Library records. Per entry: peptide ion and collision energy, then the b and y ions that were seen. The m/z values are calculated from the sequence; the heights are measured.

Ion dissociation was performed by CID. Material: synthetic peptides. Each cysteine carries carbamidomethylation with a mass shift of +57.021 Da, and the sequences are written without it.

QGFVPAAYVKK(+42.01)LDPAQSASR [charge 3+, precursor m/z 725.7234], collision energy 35
333.156 7 b3
358.688 8 y7++
416.201 3 y8++
420.220 3 y4
432.224 6 b4
548.279 2 y5
557.796 5 y10++
600.314 1 b6
616.345 2 b11++
619.316 2 y6
621.844 6 y11++
671.351 7 b7
672.887 4 b12++
716.369 64 y7
752.910 7 y13++
778.927 2 b14++
788.428 6 y14++
814.446 1 b15++
823.947 3 y15++
831.396 16 y8
834.414 2 b8
872.473 100 y16++
878.475 1 b16++
921.991 13 b17++
933.483 1 b9
944.480 7 y9
957.510 1 b18++
995.541 20 y18++
1001.026 4 b19++
1024.052 4 y19++
1061.578 2 b10
1114.585 3 y10

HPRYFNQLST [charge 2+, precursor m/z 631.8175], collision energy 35
207.098 1 y2
235.119 11 b2
448.240 1 y4
472.230 41 b7++
514.762 24 y8++
528.772 90 b8++
554.283 10 b4
562.283 2 y5
563.288 57 y9++
572.288 100 b9++
701.352 6 b5
815.395 3 b6
872.415 3 y7
943.453 8 b7
1028.516 16 y8
1056.537 7 b8
1125.569 17 y9

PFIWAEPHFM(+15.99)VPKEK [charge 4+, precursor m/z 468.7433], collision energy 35
147.113 2 y1
200.795 2 y5+++
245.128 27 b2
300.689 13 y5++
344.516 2 y8+++
358.213 11 b3
376.867 100 y9+++
404.250 1 y3
443.560 3 y11+++
447.741 10 y7++
489.745 2 b8++
501.303 10 y4
505.587 16 y12+++
516.271 14 y8++
532.939 4 b13+++
543.282 33 y13+++
544.292 10 b4
563.279 1 b9++
564.797 56 y9++
575.953 3 b14+++
592.304 3 y14+++
600.372 2 y5
615.329 13 b5
629.318 7 y10++
636.797 7 b10++
664.837 56 y11++
744.372 19 b6
757.877 46 y12++
814.419 1 y13++
894.475 2 y7

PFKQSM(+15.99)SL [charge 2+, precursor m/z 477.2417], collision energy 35
219.134 26 y2
245.128 32 b2
294.661 1 b5++
366.169 11 y3
368.178 13 b6++
373.223 16 b3
411.694 24 b7++
428.715 4 y7++
453.201 12 y4
501.282 19 b4
581.260 13 y5
588.314 10 b5
709.355 100 y6
735.349 31 b6
822.381 4 b7
856.423 42 y7

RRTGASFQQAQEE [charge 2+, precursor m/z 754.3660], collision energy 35
313.210 2 b2
452.741 1 b8++
516.770 4 b9++
552.289 9 b10++
604.257 3 y5
616.318 22 b11++
680.839 100 b12++
732.316 31 y6
776.416 1 b7
879.384 1 y7
904.475 4 b8
1103.570 2 b10
1231.629 1 b11
1351.624 2 y12

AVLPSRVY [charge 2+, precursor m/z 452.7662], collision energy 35
171.113 18 b2
182.081 3 y1
284.197 37 b3
311.171 14 y5++
362.229 2 b7++
367.713 74 y6++
524.283 2 y4
621.336 100 y5
624.383 1 b6
723.451 7 b7
734.420 21 y6

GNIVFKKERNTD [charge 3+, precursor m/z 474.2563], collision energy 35
172.072 14 b2
285.156 9 b3
381.691 3 y6++
384.224 2 b4
445.738 6 y7++
458.766 1 b8++
505.237 3 y4
519.272 39 y8++
568.807 100 y9++
593.838 1 b10++
625.349 48 y10++
634.279 6 y5
644.362 4 b11++
762.374 3 y6

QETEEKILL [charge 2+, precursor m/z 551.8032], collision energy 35
245.186 30 y2
258.108 11 b2
308.207 17 y5++
358.270 3 y3
359.156 4 b3
423.253 12 y7++
429.714 10 b7++
486.365 100 y4
487.774 4 y8++
488.199 6 b4
615.408 21 y5
617.241 5 b5
744.450 10 y6
745.336 7 b6
845.498 23 y7
858.420 21 b7
971.504 11 b8

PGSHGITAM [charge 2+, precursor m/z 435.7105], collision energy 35
150.058 57 y1
155.081 3 b2
221.095 38 y2
242.114 2 b3
275.143 15 b6++
315.157 1 y6++
322.143 54 y3
325.666 45 b7++
361.185 91 b8++
379.172 35 b4
387.184 1 y8++
492.249 11 y5
549.278 100 b6
629.308 3 y6
650.326 44 b7
716.340 2 y7
721.363 94 b8
773.361 5 y8

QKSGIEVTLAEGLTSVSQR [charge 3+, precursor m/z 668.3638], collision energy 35
201.111 2 b4++
245.143 5 y4++
257.161 2 b2
288.659 3 y5++
303.178 14 y2
322.174 2 b6++
339.182 3 y6++
371.708 3 b7++
390.210 80 y3
395.725 3 y7++
401.214 2 b4
422.232 5 b8++
424.235 3 y8++
478.774 6 b9++
488.757 12 y9++
489.278 47 y4
514.298 20 b5
524.275 17 y10++
576.310 86 y5
578.814 56 b11++
580.817 100 y11++
607.325 42 b12++
631.341 39 y12++
643.341 17 b6
677.358 66 y6
680.875 5 y13++
714.391 86 b14++
742.409 12 b7
745.396 8 y14++
757.907 56 b15++
790.442 50 y7
801.938 8 y15++
807.441 64 b16++
830.449 16 y16++
843.457 9 b8
847.463 52 y8
850.957 66 b17++
873.965 6 y17++
914.986 22 b18++
938.013 14 y18++
956.541 6 b9
976.506 16 y9
1027.578 8 b10
1047.543 19 y10
1156.621 3 b11
1160.627 14 y11
1213.642 5 b12

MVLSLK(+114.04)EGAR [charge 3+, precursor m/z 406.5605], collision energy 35
175.119 2 y1
231.116 18 b2
246.156 2 y2
303.178 11 y3
337.683 12 y5++
344.200 3 b3
393.731 4 b6++
394.225 12 y6++
431.232 2 b4
432.220 16 y4
437.741 14 y7++
458.252 3 b7++
486.763 1 b8++
494.283 100 y8++
543.817 25 y9++
544.316 20 b5
674.358 2 y5
874.474 1 y7

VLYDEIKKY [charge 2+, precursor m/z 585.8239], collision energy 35
182.081 6 y1
213.160 31 b2
310.176 29 y2
340.703 4 y5++
376.223 8 b3
398.216 51 y6++
438.271 12 y3
479.748 88 y7++
491.250 12 b4
495.287 14 b8++
536.290 65 y8++
551.355 14 y4
620.293 10 b5
680.398 24 y5
733.377 20 b6
795.425 33 y6
861.472 8 b7
958.488 100 y7
989.567 14 b8
1071.572 4 y8

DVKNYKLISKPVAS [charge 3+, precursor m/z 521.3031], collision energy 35
177.087 3 y2
215.103 13 b2
229.124 2 b4++
343.198 3 b3
351.213 5 y7++
373.208 27 y4
374.703 13 b6++
407.755 8 y8++
431.245 50 b7++
457.241 8 b4
471.803 5 y9++
487.787 28 b8++
501.303 18 y5
531.303 3 b9++
553.334 5 y10++
588.335 100 y6
595.351 7 b10++
610.356 22 y11++
620.304 18 b5
643.877 3 b11++
674.403 93 y12++
693.411 28 b12++
701.419 72 y7
723.938 3 y13++
728.930 40 b13++
748.399 35 b6
814.503 32 y8
861.483 7 b7
974.567 3 b8

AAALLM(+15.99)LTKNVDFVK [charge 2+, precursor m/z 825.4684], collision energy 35
327.203 18 b4
393.250 64 y3
440.287 18 b5
508.277 36 y4
522.299 18 b10++
571.834 18 b11++
587.322 18 b6
605.829 18 y10++
607.345 9 y5
629.347 55 b12++
662.371 27 y11++
700.406 27 b7
702.881 9 b13++
718.913 36 y12++
721.388 55 y6
752.416 9 b14++
754.431 36 y13++
801.454 27 b8
849.483 36 y7
929.549 18 b9
950.531 73 y8
1043.592 9 b10
1063.615 55 y9
1142.660 27 b11
1210.650 45 y10
1257.687 100 b12
1323.734 27 y11
1404.755 27 b13
1503.824 27 b14